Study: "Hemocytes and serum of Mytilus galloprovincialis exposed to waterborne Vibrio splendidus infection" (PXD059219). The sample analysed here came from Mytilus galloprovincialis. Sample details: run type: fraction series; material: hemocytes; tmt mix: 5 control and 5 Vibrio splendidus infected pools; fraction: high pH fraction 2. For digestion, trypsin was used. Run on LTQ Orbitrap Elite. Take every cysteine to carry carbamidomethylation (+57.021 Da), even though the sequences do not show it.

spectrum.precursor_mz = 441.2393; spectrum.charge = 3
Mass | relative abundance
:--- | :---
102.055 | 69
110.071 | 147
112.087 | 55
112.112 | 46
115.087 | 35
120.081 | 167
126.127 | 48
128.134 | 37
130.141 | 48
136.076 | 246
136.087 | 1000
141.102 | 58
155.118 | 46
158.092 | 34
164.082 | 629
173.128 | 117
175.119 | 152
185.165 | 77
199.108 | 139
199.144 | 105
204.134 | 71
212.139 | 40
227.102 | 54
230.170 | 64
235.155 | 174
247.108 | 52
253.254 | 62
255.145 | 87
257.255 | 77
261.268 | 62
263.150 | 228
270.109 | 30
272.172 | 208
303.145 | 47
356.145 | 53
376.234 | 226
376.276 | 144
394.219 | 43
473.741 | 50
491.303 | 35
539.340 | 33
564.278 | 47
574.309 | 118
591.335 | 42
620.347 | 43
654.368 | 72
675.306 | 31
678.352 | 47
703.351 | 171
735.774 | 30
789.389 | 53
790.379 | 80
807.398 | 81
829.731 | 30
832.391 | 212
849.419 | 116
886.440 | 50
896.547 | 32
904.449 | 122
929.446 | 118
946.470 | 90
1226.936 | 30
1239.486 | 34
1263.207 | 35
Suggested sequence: [Delta:H(2)C(2)]-HVLPEEYRPR (fairly high)
Monoisotopic mass: 1320.6939 Da; Precursor mass error: +1.7 ppm; Intensity explained: 64%; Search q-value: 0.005; Taxon: Mytilus galloprovincialis; Order taken from the database: Y7-R8
Fragment assignments:
| m/z | ion |
|---|---|
| 102.06 | imm E |
| 110.07 | imm H |
| 112.09 | imm R-NH3 |
| 136.08 | imm Y |
| 136.09 | a1 |
| 158.09 | y1-NH3 |
| 164.08 | b1 |
| 175.12 | y1 |
| 199.11 | int. PE-CO |
| 227.10 | int. PE |
| 235.16 | a2 |
| 255.15 | y2-NH3 |
| 263.15 | b2 |
| 272.17 | y2 |
| 356.15 | int. PEE |
| 376.23 | b3 |
| 473.74 | y7 2+ |
| 591.34 | y4 |
| 675.31 | int. PEEYR |
| 703.35 | y5-NH3 |
| 832.39 | y6-NH3 |
| 849.42 | y6 |
| 929.45 | y7-NH3 |
| 946.47 | y7 |